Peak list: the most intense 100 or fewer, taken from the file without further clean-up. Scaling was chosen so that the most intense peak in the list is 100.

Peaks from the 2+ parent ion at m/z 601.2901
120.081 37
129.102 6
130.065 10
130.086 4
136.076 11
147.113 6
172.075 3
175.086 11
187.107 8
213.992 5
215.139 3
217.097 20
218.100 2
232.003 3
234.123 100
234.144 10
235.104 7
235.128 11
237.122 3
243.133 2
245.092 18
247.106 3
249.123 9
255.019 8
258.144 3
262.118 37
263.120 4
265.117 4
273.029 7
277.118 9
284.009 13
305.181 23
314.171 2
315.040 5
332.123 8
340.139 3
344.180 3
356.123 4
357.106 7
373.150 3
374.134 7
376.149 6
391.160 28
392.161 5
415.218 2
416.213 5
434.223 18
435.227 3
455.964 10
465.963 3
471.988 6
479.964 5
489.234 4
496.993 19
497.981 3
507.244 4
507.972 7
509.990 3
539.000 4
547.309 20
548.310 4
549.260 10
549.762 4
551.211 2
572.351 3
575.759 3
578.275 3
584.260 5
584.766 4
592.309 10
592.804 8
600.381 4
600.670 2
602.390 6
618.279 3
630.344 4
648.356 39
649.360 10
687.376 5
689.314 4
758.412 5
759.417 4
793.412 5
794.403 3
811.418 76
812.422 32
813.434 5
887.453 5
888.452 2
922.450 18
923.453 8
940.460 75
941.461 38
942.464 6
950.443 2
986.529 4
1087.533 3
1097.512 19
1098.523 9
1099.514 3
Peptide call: NFEYTLEASK (prob. 0.99)
Molecular formula: C54H80N12O19 | Calculated monoisotopic mass: 1200.5663 Da | Mass error: -0.5 ppm | Share of listed intensity explained: 68% | Cleavages seen: 9 of 9 | From protein: Grainyhead-like protein 1 homolog (GRHL1, Q9NZI5) | Species: Homo sapiens | Stretches of unproven order: none
Identified fragments: 120.081 imm F | 129.102 y1-H2O | 130.086 y1-NH3 | 136.076 imm Y | 147.113 y1 | 215.139 internal TL | 234.123 a2 | 234.144 y2 | 235.128 a2 iso1 | 237.122 internal YT-CO | 243.133 internal LE | 245.092 b2-NH3 | 247.106 internal YT-H2O | 249.123 internal FE-CO | 262.118 b2 | 263.120 b2 iso1 | 265.117 internal YT | 277.118 internal FE | 305.181 y3 | 314.171 internal LEA | 344.180 internal TLE | 373.150 b3-H2O | 374.134 b3-NH3 | 391.160 b3 | 392.161 b3 iso1 | 415.218 internal TLEA | 416.213 y4-H2O | 434.223 y4 | 435.227 y4 iso1 | 507.244 internal EYTL | 547.309 y5 | 548.310 y5 iso1 | 630.344 y6-H2O | 648.356 y6 | 649.360 y6 iso1 | 793.412 y7-H2O | 811.418 y7 | 812.422 y7 iso1 | 922.450 y8-H2O | 923.453 y8-H2O iso1 | 940.460 y8 | 941.461 y8 iso1 | 942.464 y8 iso2 | 1087.533 y9

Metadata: The sample was sourced from Homo sapiens. Fragmented using HCD.